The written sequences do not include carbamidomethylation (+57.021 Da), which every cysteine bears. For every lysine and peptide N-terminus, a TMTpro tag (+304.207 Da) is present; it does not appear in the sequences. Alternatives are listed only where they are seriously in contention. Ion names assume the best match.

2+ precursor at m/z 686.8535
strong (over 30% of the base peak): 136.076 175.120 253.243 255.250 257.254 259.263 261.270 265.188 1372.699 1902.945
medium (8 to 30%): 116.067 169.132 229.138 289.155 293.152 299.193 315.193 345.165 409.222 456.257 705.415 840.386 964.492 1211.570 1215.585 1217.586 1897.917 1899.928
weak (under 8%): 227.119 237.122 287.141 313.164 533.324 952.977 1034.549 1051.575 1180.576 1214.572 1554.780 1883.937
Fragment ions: 136.076 (imm. Y), 175.120 (y1), 409.222 (y3), 533.324 (b2), 705.415 (b4), 840.386 (y8), 964.492 (b7), 1180.576 (b9-H2O), 1372.699 (parent)
Rank 1: LDTAGSDAYR (90%)
PTMs: only the fixed ones; Molecular formula: C52[13C]7H94N14[15N]2O21; Calculated mass: 1371.6955 Da; Precursor error: -2.2 ppm; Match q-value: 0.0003; Order taken from the database: L1-D2, T3-A4, G5-D7, A8-Y9

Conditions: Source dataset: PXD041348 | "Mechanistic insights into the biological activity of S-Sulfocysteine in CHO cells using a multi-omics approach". Sample source (organism): Cricetulus griseus. Cell pellets lysed in RIPA, reduced/alkylated, on-bead trypsin digestion (KingFisher), TMTpro 16plex labeling, mixed, high-pH reversed-phase fractionation; nanoLC on Aurora C18 column with timsTOF Pro in DDA-PASEF positive mode. Protein digestion was performed with trypsin. Instrument: timsTOF Pro.